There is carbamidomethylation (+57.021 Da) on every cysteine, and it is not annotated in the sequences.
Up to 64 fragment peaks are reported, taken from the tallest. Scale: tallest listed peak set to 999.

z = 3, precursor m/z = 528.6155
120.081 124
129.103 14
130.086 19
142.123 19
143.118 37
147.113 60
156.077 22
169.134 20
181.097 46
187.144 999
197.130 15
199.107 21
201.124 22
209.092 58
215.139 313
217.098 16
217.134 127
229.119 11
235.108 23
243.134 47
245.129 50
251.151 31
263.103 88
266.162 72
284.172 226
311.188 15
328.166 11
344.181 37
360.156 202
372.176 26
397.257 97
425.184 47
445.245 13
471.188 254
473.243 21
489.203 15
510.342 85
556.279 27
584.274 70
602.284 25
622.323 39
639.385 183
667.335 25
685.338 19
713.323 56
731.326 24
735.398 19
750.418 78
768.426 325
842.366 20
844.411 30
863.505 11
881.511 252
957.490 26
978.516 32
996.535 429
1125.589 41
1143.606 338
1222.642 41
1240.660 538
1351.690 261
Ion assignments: 147.11 y1; 284.17 y2; 397.26 y3; 510.34 y4; 639.39 y5; 768.43 y6; 881.51 y7; 996.54 y8; 1143.61 y9; 1240.66 y10; 215.14 b2; 344.18 b3; 129.10 y1-H2O; 130.09 y1-NH3; 266.16 y2-H2O; 311.19 y5-H2O²⁺; 750.42 y6-H2O; 863.51 y7-H2O; 1125.59 y9-H2O; 1222.64 y10-H2O; 1351.69 y11-H2O; 197.13 b2-H2O; 187.14 a2; 201.12 internal DL-CO; 217.13 internal PF-CO; 229.12 internal DL; 235.11 internal FD-CO; 243.13 internal LE; 245.13 internal PF; 251.15 internal LH; 263.10 internal FD; 360.16 internal PFD; 372.18 internal LEE; 473.24 internal PFDL; 489.20 internal EPFD; 602.28 internal PFDLE; 731.33 internal PFDLEE; 120.08 imm F
Proposed sequence: TLEPFDLEELLHK, probability 0.99
Elemental formula: C73H114N16O23 | Precursor error: +0.3 ppm | Matched intensity: 85% | Bonds covered: 11 of 12 | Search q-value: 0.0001 | From protein: Nuclear pore complex protein Nup88 (LOC113502744, A0A7E5WHL4) | Location: 420-432 | Neutral mass: 1582.825 Da | Stretches of unproven order: T1-L2

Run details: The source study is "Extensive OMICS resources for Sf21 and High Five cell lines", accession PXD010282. The study covers Spodoptera frugiperda and Trichoplusia ni. Recorded for this sample: strain: High Five; material: cells; extract: tryptic peptides, high pH reversed-phase prefractionated; method: MaxQuant Andromeda peak list, HCD FTMS. Protein digestion was performed with trypsin. Multiply charged fragments may be listed at their singly charged m/z, since the data were charge-deconvoluted.